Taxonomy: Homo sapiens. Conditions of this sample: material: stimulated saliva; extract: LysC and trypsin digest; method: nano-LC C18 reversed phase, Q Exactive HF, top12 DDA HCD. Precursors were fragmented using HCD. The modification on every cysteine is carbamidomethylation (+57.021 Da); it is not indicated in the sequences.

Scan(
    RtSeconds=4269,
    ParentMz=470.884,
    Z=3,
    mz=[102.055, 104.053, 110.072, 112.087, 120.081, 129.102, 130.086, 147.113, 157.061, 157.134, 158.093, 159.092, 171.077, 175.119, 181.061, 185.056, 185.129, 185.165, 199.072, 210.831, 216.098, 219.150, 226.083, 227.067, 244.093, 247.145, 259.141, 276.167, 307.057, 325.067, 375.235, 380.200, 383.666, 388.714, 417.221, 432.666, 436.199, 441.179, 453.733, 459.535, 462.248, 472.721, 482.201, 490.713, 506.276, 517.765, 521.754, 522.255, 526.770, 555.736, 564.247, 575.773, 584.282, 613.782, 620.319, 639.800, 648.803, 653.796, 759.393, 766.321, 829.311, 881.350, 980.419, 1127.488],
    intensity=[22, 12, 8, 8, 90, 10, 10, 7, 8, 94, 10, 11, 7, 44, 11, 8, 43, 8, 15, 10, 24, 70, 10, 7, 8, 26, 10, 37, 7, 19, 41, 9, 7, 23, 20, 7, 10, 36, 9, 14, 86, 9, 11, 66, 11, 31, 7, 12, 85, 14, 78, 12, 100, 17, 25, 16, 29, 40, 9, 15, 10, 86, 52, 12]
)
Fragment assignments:
* 175.119 = y1 +R
* 276.167 = y2 +T
* 375.235 = y3 +V
* 506.276 = y4 +M
* 620.319 = y5 +N
* 388.714 = y6(2+) +R
* 462.248 = y7(2+) +F
* 526.770 = y8(2+) +E
* 584.282 = y9(2+) +D
* 648.803 = y10(2+) +E
* 244.093 = b2 +NE
* 158.093 = y1-NH3
* 259.141 = y2-NH3
* 759.393 = y6-NH3
* 380.200 = y6-NH3(2+)
* 453.733 = y7-NH3(2+)
* 517.765 = y8-H2O(2+)
* 575.773 = y9-NH3(2+)
* 639.800 = y10-H2O(2+)
* 226.083 = b2-H2O
* 227.067 = b2-NH3
* 216.098 = a2
* 102.055 = imm(E)
* 104.053 = imm(M)
* 112.087 = imm(R-NH3)
* 120.081 = imm(F)
ID: NEDEFRNMVTR
Estimated confidence: 90%
Mods: none
Chemical formula: C57H91N19O21S
Theoretical neutral mass: 1409.6358 Da
Cleavages seen: 10 of 10
Neutral mass: 1409.630 Da
Residues whose order the peaks leave open: none